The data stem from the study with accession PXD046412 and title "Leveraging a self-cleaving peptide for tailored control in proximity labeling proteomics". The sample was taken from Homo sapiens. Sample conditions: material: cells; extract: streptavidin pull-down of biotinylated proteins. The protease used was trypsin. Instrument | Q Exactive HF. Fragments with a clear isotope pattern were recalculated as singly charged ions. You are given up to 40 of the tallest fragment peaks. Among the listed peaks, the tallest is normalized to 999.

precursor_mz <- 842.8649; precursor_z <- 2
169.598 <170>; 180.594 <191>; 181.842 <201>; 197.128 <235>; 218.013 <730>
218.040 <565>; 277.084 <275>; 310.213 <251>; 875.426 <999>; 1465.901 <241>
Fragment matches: y8 (875.426); b2 +M(+15.99)E (277.084)
ID: M(+15.99)EADM(+15.99)SIPSMQGDLK
How sure: tentative
Observed mass: 1683.715 Da